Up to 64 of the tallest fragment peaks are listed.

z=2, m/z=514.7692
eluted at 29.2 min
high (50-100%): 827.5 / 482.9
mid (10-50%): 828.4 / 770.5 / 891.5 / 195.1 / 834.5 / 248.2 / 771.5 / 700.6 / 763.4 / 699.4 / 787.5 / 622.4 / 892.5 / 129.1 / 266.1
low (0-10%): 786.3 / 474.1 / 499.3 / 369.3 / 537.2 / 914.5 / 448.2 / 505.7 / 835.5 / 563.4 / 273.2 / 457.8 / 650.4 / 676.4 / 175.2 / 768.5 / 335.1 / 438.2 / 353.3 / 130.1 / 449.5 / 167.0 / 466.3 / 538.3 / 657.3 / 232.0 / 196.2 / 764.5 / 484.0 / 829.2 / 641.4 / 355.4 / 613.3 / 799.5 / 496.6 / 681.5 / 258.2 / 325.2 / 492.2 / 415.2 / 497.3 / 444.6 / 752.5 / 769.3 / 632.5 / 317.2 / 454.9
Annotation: y_1 (175.2), y_2 (232.0), y_4 (492.2), y_5 (563.4), y_6 (676.4), y_7 (763.4), y_8 (834.5), y_9 (891.5), b_2 (195.1), b_3 (266.1), b_4 (353.3), b_5 (466.3), b_6 (537.2), b_7 (650.4), b_3-18 (248.2), b_5-18 (448.2), a_2 (167.0), a_4 (325.2), a_5 (438.2), a_7 (622.4), y_7 iso1 (764.5), y_8 iso1 (835.5), y_9 iso1 (892.5)
Candidate: HGASIAIM(+15.99)GR (high)
PTMs: oxidation on M8 | Molecular formula: C42H73N15O13S | Calculated monoisotopic mass: 1027.5233 Da | Precursor mass error: +0.5 ppm | Bonds covered: 9 of 9 | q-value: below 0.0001 | Neutral mass: 1027.524 Da | Stretches of unproven order: none

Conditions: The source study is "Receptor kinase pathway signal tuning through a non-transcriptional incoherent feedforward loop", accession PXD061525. This sample is of Arabidopsis thaliana origin. Anti-GFP immunoprecipitation of MAKR5-GFP, SDS-PAGE, in-gel trypsin digestion (5 lane slices for shotgun, or MAKR5 band for phospho analysis); nano-LC C18 on an Orbitrap Fusion, DDA top speed, HCD, ion-trap MS2. Digestion: trypsin. Acquired on Orbitrap Fusion. Low-resolution MS/MS; allow 0.5 m/z on fragment masses.